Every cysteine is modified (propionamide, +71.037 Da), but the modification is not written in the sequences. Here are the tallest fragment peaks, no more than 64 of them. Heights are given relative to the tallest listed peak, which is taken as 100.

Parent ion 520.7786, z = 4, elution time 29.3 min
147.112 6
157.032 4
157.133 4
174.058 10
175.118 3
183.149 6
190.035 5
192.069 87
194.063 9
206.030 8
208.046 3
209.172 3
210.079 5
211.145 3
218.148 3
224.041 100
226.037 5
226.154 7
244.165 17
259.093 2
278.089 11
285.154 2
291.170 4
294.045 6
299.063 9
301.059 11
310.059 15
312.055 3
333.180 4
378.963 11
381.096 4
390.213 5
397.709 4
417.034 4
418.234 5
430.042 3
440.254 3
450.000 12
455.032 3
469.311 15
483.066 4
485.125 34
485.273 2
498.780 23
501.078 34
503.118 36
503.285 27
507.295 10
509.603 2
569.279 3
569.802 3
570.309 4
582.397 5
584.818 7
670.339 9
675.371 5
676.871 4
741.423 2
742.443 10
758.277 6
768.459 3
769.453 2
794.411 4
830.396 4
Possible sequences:
- LKNGLSQPSEEEADIPKPK | 0.90
Modifications: none
Formula: C90H150N24O32
Theoretical neutral mass: 2079.0848 Da
Share of listed intensity explained: 10%
Source protein: Nucleolar RNA helicase 2 (Ddx21, Q9JIK5)
Protein positions: 147-165
Organism: Mus musculus
Neutral mass: 2079.085 Da
Labelled peaks: {"147.112": "y1", "244.165": "y2", "469.311": "y4", "582.397": "y5", "768.459": "y7", "670.339": "y12^2", "741.423": "b7", "226.154": "y2-H2O", "440.254": "y8-H2O^2"}

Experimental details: The sample was sourced from Mus musculus. Experimental condition: strain: NIH-3T3; material: fibroblast cells; treatment: retroviral transduction of ARHGAP36-LAP; time: 24 hours after transduction; medium: DMEM with 10% calf serum; extract: LAP tandem affinity purification (anti-GFP and S-protein beads), on-bead digest. Proteins were proteolysed with trypsin.